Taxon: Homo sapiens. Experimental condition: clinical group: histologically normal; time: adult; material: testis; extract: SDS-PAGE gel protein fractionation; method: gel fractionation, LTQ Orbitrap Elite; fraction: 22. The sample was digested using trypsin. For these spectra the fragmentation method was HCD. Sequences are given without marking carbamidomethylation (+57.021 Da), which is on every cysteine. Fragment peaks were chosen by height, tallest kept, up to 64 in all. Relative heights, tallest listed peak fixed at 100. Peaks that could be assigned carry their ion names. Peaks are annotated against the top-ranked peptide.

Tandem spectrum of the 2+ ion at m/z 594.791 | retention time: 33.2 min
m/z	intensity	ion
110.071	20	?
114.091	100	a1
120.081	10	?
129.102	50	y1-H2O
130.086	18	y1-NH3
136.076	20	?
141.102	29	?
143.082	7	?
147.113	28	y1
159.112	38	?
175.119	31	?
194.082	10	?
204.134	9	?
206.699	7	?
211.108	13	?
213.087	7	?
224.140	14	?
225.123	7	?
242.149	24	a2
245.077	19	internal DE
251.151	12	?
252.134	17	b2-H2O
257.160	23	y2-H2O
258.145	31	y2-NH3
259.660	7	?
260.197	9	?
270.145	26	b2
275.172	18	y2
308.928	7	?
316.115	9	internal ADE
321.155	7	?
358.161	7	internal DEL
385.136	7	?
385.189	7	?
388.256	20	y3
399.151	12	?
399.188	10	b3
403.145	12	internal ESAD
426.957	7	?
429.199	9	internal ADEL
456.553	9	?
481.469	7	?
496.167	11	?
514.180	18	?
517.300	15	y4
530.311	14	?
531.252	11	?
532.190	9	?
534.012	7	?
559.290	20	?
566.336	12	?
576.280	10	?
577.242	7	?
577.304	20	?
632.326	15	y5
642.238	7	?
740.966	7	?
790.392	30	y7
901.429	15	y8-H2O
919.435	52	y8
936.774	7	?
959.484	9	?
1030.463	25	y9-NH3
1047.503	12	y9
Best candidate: [+42.0106]-VQESADELQK (99%)
Calculated mass: 1187.5670 Da | Protein's organism: Homo sapiens | Neutral mass: 1187.567 Da